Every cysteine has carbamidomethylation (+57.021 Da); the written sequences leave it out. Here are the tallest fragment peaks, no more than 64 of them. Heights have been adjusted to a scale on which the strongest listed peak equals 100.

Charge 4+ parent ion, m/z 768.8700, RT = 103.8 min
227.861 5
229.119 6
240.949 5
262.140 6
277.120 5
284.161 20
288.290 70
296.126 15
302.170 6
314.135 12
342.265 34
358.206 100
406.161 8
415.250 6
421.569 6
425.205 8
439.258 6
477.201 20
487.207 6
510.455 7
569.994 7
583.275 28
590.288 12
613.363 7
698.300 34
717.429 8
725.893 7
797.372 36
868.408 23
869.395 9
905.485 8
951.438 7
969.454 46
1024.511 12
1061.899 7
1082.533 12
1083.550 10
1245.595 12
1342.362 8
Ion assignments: [(262.140, "y2 +DK"), (425.205, "y3 +Y"), (583.275, "y5 +GT"), (698.300, "y6 +D"), (797.372, "y7 +V"), (868.408, "y8 +A"), (969.454, "y9 +T"), (1082.533, "y10 +I"), (1245.595, "y11 +Y"), (302.170, "b3 +STL"), (415.250, "b4 +L"), (1024.511, "b9"), (951.438, "y9-H2O"), (284.161, "b3-H2O"), (296.126, "int. PSE-H2O"), (314.135, "int. PSE"), (406.161, "int. FEE"), (477.201, "int. YPSE")]
Top candidate: STLLGFEEFVLDYPSEYITAVDGTYDK
Conf.: highly likely, 90%
Elemental formula: C142H206N28O48
Explained intensity: 48%
Backbone bonds with an ion: 12 of 26
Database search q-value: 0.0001
Neutral mass: 3071.451 Da
Stretches of unproven order: S1-L3, G5-F9, V10-E16, G23-T24, D26-K27

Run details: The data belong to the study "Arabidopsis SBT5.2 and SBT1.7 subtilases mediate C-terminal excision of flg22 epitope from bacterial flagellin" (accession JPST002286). Experimental condition: organism: Arabidopsis thaliana; strain: Columbia; material: submerged culture medium; genotype: wild type; medium: B5 liquid medium with 1% sucrose; extract: Lys-C/trypsin digest. Proteolysis: trypsin. Which instrument and fragmentation? Q Exactive and HCD.